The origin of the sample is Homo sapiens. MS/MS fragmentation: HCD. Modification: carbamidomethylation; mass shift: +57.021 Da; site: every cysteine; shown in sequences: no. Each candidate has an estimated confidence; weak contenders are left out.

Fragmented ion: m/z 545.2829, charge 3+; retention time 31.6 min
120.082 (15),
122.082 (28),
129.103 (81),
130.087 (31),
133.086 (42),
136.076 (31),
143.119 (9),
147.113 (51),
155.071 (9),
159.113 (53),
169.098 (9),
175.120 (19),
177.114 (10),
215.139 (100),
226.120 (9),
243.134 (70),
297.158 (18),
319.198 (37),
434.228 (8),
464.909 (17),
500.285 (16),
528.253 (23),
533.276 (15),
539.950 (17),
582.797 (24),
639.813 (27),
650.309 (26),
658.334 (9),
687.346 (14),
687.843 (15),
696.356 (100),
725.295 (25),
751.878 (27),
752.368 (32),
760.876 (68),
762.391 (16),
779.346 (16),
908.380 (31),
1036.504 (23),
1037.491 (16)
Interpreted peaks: y1 (147.113) | y3 (319.198) | y4 (434.228) | y6 (650.309) | y7 (779.346) | y8 (908.380) | y10++ (582.797) | y11++ (639.813) | y12++ (696.356) | y13++ (760.876) | b2 (243.134) | b11++ (658.334) | y1-H2O (129.103) | y1-NH3 (130.087) | y12-H2O++ (687.346) | y12-NH3++ (687.843) | y13-H2O++ (751.878) | y13-NH3++ (752.368) | a2 (215.139) | internal NKKQ[Deamidated] (500.285)
Proposed sequence: LELNKKQ[Deamidated]ESEDTAK
Confidence: fairly confident, 95%
Modified residues: deamidation on Q7; Chemical formula: C68H116N18O28; Theoretical neutral mass: 1632.8206 Da; Explained intensity: 66%; Backbone bonds with an ion: 10 of 13; Protein match: Tyrosine-protein phosphatase non-receptor type 6 (PTPN6, P29350); Organism: Homo sapiens; Order not fixed by the main ion series: S9-E10, T12-A13